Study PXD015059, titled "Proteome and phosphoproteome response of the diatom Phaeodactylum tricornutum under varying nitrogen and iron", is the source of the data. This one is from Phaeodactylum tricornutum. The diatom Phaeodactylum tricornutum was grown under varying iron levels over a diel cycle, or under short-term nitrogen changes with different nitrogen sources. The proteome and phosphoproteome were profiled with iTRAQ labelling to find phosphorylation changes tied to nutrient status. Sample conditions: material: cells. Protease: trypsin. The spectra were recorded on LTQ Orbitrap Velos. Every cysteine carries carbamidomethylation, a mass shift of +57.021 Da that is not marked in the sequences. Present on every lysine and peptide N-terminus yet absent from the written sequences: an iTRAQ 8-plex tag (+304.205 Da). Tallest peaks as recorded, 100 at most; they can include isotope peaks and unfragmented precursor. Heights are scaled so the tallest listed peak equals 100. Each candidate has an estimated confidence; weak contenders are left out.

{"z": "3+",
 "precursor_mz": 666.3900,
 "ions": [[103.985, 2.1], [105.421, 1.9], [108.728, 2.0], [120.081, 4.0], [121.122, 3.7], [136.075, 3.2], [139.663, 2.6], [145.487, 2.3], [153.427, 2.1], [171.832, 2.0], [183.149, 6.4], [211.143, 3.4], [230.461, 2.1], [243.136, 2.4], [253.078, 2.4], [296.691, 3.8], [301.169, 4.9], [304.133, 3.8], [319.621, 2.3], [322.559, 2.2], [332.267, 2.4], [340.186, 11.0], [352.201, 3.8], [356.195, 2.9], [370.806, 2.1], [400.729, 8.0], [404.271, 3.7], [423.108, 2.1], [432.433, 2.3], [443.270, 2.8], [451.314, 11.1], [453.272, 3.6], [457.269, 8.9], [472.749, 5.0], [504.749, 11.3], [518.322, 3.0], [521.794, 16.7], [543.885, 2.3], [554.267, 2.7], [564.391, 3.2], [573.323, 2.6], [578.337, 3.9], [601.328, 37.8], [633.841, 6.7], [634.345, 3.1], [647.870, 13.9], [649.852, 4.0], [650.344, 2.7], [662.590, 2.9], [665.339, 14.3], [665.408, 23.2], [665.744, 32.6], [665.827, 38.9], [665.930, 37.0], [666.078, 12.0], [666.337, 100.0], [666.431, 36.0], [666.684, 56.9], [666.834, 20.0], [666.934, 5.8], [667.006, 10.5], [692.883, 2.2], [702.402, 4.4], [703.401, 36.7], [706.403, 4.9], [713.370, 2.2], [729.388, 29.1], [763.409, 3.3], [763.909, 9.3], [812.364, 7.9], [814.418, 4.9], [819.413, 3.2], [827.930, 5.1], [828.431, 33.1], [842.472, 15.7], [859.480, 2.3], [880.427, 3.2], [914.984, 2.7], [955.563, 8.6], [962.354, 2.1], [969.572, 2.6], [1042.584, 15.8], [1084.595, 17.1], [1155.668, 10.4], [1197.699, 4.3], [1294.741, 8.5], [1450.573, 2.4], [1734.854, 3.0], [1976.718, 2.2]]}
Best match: VNGQPIELIQPESLR - high
Mods: only the fixed ones; Molecular formula: C81[13C]7H149N24[15N]O27; Monoisotopic mass: 1996.1260 Da; Precursor error: +11.1 ppm; Share of listed intensity explained: 27%; Taxon: Phaeodactylum tricornutum; Measured neutral mass: 1996.148 Da; Residues the ladder does not order: V1-N2, G3-Q4, P11-R15
Annotated peaks: 601.328 -> y5, 703.401 -> b4, 729.388 -> y6, 1084.595 -> y9, 1042.584 -> b7, 842.472 -> y7, 647.870 -> y11++, 340.186 -> int(PIE), 1155.668 -> b8, 955.563 -> y8, 1294.741 -> y11, 183.149 -> int(PI-CO), 301.169 -> y5++, 1197.699 -> y10, 121.122 -> reporter ion, 453.272 -> int(PIEL), 211.143 -> int(PI), 518.322 -> b2, 356.195 -> y6-H2O++, 243.136 -> int(IE)